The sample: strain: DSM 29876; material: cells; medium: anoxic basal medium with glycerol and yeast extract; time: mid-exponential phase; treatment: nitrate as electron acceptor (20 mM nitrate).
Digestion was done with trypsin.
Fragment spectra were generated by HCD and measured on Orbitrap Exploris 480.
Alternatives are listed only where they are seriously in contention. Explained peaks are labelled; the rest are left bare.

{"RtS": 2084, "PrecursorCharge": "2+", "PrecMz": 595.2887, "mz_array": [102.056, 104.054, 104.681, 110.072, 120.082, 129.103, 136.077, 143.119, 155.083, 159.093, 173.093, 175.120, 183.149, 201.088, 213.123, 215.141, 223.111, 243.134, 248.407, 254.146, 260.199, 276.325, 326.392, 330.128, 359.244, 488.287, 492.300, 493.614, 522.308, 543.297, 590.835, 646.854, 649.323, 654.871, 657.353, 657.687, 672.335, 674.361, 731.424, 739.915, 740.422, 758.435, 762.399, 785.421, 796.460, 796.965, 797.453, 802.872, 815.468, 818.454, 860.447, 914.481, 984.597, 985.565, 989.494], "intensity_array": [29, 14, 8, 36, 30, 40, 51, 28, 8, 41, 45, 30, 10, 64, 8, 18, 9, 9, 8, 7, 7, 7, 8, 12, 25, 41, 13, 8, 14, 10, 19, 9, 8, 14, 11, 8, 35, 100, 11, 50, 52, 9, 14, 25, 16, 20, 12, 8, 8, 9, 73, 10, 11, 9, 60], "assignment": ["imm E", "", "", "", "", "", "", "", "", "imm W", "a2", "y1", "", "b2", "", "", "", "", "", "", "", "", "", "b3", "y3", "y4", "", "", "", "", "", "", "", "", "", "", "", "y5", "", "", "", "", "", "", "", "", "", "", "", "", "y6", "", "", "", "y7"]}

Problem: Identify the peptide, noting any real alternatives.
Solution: AEEWWEALR - confident, 99%